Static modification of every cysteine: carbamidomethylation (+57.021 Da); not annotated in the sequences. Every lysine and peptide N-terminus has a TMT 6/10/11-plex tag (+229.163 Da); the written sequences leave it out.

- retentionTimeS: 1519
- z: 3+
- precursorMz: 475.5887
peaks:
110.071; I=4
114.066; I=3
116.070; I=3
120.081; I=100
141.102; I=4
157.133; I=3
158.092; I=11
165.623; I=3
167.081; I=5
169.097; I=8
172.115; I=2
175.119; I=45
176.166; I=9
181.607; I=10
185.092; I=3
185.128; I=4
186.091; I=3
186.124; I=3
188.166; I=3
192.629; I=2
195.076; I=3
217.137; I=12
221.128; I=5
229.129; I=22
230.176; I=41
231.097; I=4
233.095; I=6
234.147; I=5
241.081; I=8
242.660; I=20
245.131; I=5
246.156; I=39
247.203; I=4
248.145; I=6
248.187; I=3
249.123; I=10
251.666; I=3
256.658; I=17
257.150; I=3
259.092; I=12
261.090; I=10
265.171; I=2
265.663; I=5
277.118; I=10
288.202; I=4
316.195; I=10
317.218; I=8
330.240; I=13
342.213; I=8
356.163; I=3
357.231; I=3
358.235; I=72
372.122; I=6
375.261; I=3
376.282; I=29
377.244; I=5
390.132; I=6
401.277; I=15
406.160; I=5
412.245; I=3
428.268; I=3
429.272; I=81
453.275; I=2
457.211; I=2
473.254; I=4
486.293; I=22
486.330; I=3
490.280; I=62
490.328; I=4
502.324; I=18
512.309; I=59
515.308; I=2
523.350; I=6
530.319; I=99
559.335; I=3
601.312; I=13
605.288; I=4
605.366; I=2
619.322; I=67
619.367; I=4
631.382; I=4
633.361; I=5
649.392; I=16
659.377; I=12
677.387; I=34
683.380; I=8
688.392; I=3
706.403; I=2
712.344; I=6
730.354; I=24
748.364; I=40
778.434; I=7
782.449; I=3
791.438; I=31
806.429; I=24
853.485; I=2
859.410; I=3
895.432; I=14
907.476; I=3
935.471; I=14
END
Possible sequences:
1) QATFEEMIAR (0.99)
Modified residues: only the fixed ones
Formula: C59[13C]4H102N15[15N]O19S
Bonds covered: 8 of 9
Fragment ions: immonium F = 120.081, internal-IA-CO = 157.133, y1-NH3 = 158.092, y1 = 175.119, internal-IA = 185.128, internal-MI-CO = 217.137, internal-TF-CO = 221.128, y2-NH3 = 229.129, internal-EE-CO = 231.097, internal-EM-CO = 233.095, internal-EE-H2O = 241.081, internal-MI = 245.131, y2 = 246.156, internal-TF = 249.123, internal-EE = 259.092, internal-EM = 261.090, internal-FE = 277.118, a1 = 330.240, y3-NH3 = 342.213, b1 = 358.235, internal-EEM-H2O = 372.122, internal-EEM = 390.132, a2 = 401.277, internal-FEE = 406.160, b2-NH3 = 412.245, b2 = 429.272, y4-NH3 = 473.254, y4 = 490.280, a3 = 502.324, b3-H2O = 512.309, b3 = 530.319, y5-H2O = 601.312, y5 = 619.322, a4 = 649.392, b4-H2O = 659.377, b4 = 677.387, y6-H2O = 730.354, y6 = 748.364, a5 = 778.434, b5 = 806.429, y7 = 895.432, a6 = 907.476, b6 = 935.471

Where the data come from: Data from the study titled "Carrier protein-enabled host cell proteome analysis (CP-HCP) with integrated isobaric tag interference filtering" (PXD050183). The material is from Escherichia coli. Sample details: strain: DH5-alpha; material: cell lysate digest; medium: LB broth. enzyme=trypsin. Run on Orbitrap Fusion, fragmented with HCD.